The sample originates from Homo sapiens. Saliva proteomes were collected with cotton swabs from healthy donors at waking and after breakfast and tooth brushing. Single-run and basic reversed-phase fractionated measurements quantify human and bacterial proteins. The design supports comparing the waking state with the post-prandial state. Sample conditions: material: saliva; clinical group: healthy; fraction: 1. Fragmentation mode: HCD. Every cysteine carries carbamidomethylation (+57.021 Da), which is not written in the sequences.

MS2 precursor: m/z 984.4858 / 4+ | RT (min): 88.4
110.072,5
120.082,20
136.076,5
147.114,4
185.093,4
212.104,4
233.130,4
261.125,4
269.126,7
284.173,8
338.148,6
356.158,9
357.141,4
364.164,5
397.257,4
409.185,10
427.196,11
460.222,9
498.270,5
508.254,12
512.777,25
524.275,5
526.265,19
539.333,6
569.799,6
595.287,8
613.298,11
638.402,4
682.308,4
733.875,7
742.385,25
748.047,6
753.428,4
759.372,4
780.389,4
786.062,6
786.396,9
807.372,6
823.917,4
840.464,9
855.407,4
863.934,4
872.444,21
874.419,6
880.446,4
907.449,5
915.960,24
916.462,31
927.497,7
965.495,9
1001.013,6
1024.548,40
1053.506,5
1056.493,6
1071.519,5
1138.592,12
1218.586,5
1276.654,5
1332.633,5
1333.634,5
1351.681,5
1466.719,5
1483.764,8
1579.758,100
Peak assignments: 110.072 (immonium H); 120.082 (immonium F); 136.076 (immonium Y); 147.114 (y1); 185.093 (internal SP); 212.104 (internal NP); 233.130 (internal PY-CO); 261.125 (internal PY); 269.126 (internal GGPG); 284.173 (y2); 397.257 (y3); 460.222 (internal PTFN); 512.777 (y10++); 539.333 (y5); 569.799 (y11++); 638.402 (y6); 733.875 (y14-NH3++); 742.385 (y14++); 748.047 (y22+++); 753.428 (y7); 786.062 (y24+++); 786.396 (y24+++ isotope); 823.917 (y15++); 840.464 (y8); 863.934 (y16-NH3++); 872.444 (y16++); 907.449 (y17-NH3++); 915.960 (y17++); 916.462 (y17++ isotope); 927.497 (y9); 965.495 (y18++); 1001.013 (y19++); 1024.548 (y10); 1138.592 (y11); 1483.764 (y14); 1579.758 (b13)
Plausible peptides:
1. (+43.01)-EEQEYVQTVKSSKGGPGSAVSPYPTFNPSSDVAALHK: 0.99
Modifications: carbamylation on the N-terminus | Formula: C172H264N46O60 | Calculated monoisotopic mass: 3933.9021 Da | Precursor mass error: +3.0 ppm | Share of listed intensity explained: 71% | Protein match: Annexin A1 (ANXA1, P04083) | Position in protein: 17-53 | Protein's organism: Homo sapiens